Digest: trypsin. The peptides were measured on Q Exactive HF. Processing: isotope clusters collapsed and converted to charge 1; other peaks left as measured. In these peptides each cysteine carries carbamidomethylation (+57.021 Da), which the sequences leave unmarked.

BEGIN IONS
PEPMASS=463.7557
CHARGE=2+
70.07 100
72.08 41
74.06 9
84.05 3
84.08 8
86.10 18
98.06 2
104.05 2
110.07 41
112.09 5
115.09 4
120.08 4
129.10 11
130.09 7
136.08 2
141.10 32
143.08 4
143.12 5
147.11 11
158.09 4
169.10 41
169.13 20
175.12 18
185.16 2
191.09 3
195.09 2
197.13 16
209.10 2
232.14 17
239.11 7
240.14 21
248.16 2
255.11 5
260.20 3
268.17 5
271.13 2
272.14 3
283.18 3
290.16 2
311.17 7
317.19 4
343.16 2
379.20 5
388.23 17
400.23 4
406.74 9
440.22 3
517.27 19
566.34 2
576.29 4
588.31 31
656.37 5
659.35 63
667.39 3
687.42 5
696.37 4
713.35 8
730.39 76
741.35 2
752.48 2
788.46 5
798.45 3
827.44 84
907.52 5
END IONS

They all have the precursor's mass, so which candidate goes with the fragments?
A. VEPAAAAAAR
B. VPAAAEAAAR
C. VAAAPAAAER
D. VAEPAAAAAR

It's B: VPAAAEAAAR. A count of matched b and y ions gives 4 for A, 10 for B, 3 for C and 4 for D.

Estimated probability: 99%
Annotated peaks: 70.07 is immonium P, 827.44 is y9+, 730.39 is y8+, 659.35 is y7+, 169.10 is int(PA), 72.08 is immonium V, 141.10 is int(PA-CO), 588.31 is y6+, 240.14 is int(PAA), 169.13 is a2+, 517.27 is y5+, 175.12 is y1+, 388.23 is y4+, 197.13 is b2+, 713.35 is y8-NH3+, 311.17 is int(PAAA), 268.17 is b3+, 112.09 is immonium R-NH3, 143.08 is int(AA), 115.09 is int(AA-CO), 158.09 is y1-NH3+, 317.19 is y3+, 84.05 is immonium E-H2O, 440.22 is int(PAAAE), 343.16 is int(AAAE)